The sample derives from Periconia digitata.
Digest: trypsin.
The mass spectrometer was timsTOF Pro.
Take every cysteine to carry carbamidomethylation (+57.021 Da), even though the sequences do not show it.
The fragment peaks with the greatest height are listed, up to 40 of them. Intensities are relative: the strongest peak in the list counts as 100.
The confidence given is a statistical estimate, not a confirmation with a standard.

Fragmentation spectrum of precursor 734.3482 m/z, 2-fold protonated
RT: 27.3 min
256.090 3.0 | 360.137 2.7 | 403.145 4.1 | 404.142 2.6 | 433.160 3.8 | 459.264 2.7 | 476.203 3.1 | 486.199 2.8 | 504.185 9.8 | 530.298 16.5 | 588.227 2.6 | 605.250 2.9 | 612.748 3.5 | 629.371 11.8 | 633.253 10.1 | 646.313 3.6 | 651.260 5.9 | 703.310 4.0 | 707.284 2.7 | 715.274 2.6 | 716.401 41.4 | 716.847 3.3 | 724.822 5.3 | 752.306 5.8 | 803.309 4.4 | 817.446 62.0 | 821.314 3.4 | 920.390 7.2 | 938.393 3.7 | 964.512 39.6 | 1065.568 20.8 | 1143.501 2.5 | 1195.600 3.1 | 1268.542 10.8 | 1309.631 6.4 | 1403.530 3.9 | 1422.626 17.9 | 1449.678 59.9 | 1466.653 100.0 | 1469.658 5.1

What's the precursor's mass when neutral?
A neutral mass of 1466.682 Da follows from (m/z − 1.00728) × 2.

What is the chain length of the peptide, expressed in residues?
14 residues in total.

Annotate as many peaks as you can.
- 256.090: b3-H2O
- 403.145: b4
- 459.264: y4
- 504.185: b5
- 530.298: y5
- 629.371: y6
- 633.253: b6-H2O
- 646.313: y12-H2O++
- 651.260: b6
- 716.401: y7
- 752.306: b7
- 817.446: y8
- 821.314: b8-H2O
- 920.390: b9-H2O
- 938.393: b9
- 964.512: y9
- 1065.568: y10
- 1309.631: y12

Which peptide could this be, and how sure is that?
* ASN[+0.9840]ETFTSVANGLR	fairly high, 95%

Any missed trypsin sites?
None.